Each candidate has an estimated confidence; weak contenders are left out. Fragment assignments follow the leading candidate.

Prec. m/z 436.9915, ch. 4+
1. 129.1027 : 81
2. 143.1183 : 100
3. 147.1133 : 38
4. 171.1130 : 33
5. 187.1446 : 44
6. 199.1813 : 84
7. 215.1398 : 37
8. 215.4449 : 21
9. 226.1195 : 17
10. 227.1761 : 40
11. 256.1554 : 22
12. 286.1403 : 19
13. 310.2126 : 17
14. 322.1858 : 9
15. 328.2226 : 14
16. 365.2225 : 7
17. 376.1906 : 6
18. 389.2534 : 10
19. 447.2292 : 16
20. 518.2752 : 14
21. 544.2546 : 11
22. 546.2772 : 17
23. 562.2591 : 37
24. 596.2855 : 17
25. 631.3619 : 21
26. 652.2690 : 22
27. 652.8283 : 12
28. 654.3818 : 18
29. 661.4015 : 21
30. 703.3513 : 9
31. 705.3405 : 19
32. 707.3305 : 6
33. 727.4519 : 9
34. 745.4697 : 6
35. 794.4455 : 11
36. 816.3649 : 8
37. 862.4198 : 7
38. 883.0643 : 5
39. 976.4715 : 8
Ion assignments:
ion	m/z
y1 +K	147.1133
y3 +KN	389.2534
y8	976.4715
y10^2 +SQ	596.2855
y11^2 +L	652.8283
y12^2 +T	703.3513
b2 +LL	227.1761
y1-18	129.1027
y9-17^2	544.2546
a2	199.1813
internal-LLT-18	310.2126
internal-LLT	328.2226
Best candidate: LLLTLSQNDDKDKNK - very high
Monoisotopic mass: 1743.9367 Da
Precursor error: +0.1 ppm
Share of listed intensity explained: 38%
Cleavages seen: 7 of 14
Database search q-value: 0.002
Source protein: Rhoptry protein (PF3D7_1229300, Q8I5C6)
Taxon: Plasmodium falciparum
Measured neutral mass: 1743.937 Da

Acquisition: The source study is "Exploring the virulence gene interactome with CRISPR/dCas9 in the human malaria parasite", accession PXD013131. The material is from Plasmodium falciparum 3D7. Experimental condition: strain: 3D7. Proteins were subjected to digestion with trypsin. These are HCD spectra acquired on Q Exactive HF-X.